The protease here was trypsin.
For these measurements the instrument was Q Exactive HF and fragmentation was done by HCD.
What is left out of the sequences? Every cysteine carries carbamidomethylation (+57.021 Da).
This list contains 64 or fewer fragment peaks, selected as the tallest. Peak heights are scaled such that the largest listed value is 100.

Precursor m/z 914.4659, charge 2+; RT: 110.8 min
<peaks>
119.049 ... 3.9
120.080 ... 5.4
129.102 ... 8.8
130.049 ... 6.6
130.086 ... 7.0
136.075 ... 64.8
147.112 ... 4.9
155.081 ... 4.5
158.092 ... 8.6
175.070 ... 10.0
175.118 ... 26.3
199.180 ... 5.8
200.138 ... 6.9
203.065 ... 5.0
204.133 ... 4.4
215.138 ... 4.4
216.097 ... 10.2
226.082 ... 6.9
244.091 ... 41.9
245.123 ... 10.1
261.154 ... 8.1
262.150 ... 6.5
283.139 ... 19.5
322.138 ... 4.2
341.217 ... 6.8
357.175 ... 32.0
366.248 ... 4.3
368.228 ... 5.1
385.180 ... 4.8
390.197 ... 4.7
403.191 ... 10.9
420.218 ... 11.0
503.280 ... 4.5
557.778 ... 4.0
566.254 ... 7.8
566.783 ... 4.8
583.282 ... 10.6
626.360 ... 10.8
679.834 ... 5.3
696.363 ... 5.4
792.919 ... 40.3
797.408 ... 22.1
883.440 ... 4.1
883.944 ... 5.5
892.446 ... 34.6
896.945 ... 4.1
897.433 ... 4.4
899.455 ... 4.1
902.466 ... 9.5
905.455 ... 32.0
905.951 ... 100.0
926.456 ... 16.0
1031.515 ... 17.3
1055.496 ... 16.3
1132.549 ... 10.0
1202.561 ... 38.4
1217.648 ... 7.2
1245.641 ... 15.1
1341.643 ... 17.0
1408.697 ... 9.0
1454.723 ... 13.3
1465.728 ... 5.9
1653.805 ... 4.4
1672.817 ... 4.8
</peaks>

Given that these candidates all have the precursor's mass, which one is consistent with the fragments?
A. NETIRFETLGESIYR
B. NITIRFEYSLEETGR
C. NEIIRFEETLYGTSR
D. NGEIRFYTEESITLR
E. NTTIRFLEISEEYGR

Which one? C, NEIIRFEETLYGTSR. Matching the b and y ions to the spectrum gives 4 for A, 2 for B, 22 for C, 2 for D and 3 for E.

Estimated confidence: near certain
Identified fragments: 905.951 precursor-NH3^2+ | 136.075 imm. Y | 244.091 b2 | 792.919 y13^2+ | 1202.561 y10 | 905.455 precursor-H2O^2+ | 357.175 b3 | 175.118 y1 | 797.408 y7 | 1031.515 b8 | 1341.643 y11-NH3 | 1055.496 y9 | 926.456 y8 | 1245.641 b10 | 1454.723 y12-NH3 | 420.218 y4 | 403.191 y4-NH3 | 626.360 b5 | 583.282 y5 | 216.097 a2 | 245.123 y2-NH3 | 1132.549 b9 | 902.466 b7 | 1408.697 b11 | 158.092 y1-NH3 | 566.254 y5-NH3 | 1217.648 a10 | 226.082 b2-H2O | 262.150 y2 | 1465.728 b12 | 696.363 y6 | 120.080 imm. F | 679.834 y11^2+ | 566.783 b9^2+ | 1653.805 b14 | 215.138 internal-TL | 322.138 internal-YGT | 557.778 b9-H2O^2+